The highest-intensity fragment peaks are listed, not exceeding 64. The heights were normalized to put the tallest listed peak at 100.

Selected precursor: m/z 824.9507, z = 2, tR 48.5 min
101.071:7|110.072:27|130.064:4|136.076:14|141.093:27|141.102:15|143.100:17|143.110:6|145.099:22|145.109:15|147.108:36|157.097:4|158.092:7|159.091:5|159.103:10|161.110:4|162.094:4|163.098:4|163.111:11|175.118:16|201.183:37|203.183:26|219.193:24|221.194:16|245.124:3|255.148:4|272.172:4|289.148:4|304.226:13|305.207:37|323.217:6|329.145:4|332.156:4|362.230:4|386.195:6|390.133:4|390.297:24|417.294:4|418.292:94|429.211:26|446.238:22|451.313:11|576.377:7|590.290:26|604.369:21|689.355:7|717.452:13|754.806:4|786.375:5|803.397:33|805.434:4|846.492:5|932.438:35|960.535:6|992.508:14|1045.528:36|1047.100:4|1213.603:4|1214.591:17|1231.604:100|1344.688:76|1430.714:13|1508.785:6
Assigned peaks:
y1 +R 175.118
y4 +PSS 446.238
y6 +GS 590.290
y7 +V 689.355
y8 +N 803.397
y9 +E 932.438
y10 +L 1045.528
y11 +W 1231.604
b1 +(itraq8)-I 418.292
b2 +W 604.369
b3 +L 717.452
b4 +E 846.492
b5 +N 960.535
y1-NH3 158.092
y2-NH3 245.124
y3-NH3 332.156
y4-NH3 429.211
y8-NH3 786.375
y11-H2O 1213.603
y11-NH3 1214.591
a1 390.297
a2 576.377
internal VG 157.097
internal GSPS 329.145
imm. W 159.091
Ranking: {"(itraq8)-IWLENVGSPSSR": "secure, 99%"}
Molecular formula: C66[13C]7H117N20[15N]O22
Monoisotopic mass: 1647.8887 Da
Bonds covered: 8 of 11
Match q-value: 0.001
Neutral mass: 1647.887 Da

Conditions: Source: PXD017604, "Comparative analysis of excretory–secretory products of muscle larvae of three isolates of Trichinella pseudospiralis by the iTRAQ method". The sample originates from Trichinella pseudospiralis. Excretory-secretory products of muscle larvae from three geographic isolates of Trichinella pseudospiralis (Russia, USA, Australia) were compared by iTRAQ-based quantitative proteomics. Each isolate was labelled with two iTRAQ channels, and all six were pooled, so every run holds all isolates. Conditions of this sample: material: excretory-secretory products of muscle larvae; time: muscle larva stage; isolates mixed: USA, Australia, Russia (2 channels each). Digestion enzyme: trypsin. Source instrument: Q Exactive.